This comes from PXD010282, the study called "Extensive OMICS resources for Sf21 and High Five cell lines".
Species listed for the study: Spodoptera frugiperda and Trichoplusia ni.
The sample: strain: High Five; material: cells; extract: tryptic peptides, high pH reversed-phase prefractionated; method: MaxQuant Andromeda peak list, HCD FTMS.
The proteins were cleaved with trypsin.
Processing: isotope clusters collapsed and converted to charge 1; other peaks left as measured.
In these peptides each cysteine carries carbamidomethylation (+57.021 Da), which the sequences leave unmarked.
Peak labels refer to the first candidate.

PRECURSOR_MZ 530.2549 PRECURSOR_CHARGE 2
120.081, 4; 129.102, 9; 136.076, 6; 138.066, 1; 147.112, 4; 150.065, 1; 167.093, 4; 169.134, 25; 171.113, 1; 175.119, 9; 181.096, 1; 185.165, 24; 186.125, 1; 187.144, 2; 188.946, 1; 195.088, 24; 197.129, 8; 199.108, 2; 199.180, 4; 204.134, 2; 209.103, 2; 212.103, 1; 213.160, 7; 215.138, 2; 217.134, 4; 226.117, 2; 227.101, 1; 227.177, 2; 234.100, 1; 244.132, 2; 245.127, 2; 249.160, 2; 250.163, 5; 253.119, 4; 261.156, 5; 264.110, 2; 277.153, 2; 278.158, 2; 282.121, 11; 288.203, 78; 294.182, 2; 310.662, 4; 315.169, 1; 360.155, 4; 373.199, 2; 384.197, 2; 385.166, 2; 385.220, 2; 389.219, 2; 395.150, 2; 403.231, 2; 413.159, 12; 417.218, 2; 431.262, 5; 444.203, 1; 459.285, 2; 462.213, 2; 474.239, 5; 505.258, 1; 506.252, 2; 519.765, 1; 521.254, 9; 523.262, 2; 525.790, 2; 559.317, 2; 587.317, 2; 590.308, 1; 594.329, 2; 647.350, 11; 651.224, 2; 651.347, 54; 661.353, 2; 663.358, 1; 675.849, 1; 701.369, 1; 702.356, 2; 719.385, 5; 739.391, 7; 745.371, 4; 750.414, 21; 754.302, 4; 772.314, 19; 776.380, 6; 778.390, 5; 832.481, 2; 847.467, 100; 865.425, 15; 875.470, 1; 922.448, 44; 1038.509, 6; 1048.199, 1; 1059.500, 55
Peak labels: y_1 = 175.119; y_2 = 288.203; y_3 = 403.231; y_5 = 647.350; y_6 = 778.390; y_7 = 865.425; y_8 = 922.448; b_2 = 195.088; b_3 = 282.121; b_4 = 413.159; b_7 = 772.314; y_3-H2O = 385.220; b_3-H2O = 264.110; b_4-H2O = 395.150; b_7-H2O = 754.302; a_2 = 167.093; a_4 = 385.166; parent-H2O^2+ = 521.254; parent = 1059.500; internal PFN[+0.9840] = 360.155; immonium F = 120.081
Candidates:
- HGSMPFN[+0.9840]LR (99%)
Mass error: -1.4 ppm
Matched intensity: 44%
Bonds covered: 7 of 8
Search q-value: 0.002
Observed mass: 1058.495 Da